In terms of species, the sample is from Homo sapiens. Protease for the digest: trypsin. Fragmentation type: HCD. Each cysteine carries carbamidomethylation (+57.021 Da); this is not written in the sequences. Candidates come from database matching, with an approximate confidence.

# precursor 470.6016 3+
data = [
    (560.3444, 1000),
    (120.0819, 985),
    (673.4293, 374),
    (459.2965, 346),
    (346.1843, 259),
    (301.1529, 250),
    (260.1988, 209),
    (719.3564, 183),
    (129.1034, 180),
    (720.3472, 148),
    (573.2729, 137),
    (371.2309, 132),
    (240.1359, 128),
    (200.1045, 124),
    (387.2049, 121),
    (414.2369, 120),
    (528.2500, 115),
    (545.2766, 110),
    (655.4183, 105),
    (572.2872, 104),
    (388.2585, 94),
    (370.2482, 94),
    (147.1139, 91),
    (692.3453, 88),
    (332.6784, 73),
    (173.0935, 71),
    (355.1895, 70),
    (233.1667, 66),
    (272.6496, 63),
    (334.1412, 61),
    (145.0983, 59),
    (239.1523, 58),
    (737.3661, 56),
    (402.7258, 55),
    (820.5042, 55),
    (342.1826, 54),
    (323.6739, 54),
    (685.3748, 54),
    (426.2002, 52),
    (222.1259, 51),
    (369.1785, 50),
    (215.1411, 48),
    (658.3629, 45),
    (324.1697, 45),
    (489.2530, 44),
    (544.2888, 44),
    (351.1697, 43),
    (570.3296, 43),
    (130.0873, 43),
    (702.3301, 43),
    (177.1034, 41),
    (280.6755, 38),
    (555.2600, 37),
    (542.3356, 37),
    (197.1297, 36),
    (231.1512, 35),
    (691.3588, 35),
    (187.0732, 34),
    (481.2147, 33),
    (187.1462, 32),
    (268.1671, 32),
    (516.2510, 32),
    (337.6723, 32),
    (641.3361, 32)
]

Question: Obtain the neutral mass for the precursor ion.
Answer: A neutral mass of 1408.783 Da follows from (m/z − 1.00728) × 3.

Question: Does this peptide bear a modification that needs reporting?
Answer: None.

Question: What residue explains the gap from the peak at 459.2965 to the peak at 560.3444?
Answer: Here the gap is 101.0479, a match for threonine (T) with its residue mass of 101.0477.

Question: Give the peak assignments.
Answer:
147.1139  y1+ +K
260.1988  y2+ +L
388.2585  y3+ +Q
459.2965  y4+ +A
560.3444  y5+ +T
280.6755  y5++
673.4293  y6+ +L
820.5042  y7+ +F
737.3661  b6+
129.1034  y1-H2O+
130.0873  y1-NH3+
370.2482  y3-H2O+
371.2309  y3-NH3+
542.3356  y5-H2O+
655.4183  y6-H2O+
239.1523  b2-H2O+
240.1359  b2-NH3+
369.1785  b3-NH3+
426.2002  b4-NH3+
572.2872  b5-H2O+
573.2729  b5-NH3+
719.3564  b6-H2O+
720.3472  b6-NH3+
145.0983  int TA-CO
173.0935  int TA
187.0732  int EG
187.1462  int LT-CO
197.1297  int LT-H2O
200.1045  int AQ
215.1411  int LT
301.1529  int TAQ
334.1412  int EGF
414.2369  int LTAQ
481.2147  int EGFF
120.0819  F immonium

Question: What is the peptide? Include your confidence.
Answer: QKEGFFLTAQLK, probability 99%

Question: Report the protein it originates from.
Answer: Thrombospondin-2 (THBS2, P35442), residues 80 to 91.

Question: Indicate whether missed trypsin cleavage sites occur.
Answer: Missed after K2; count 1.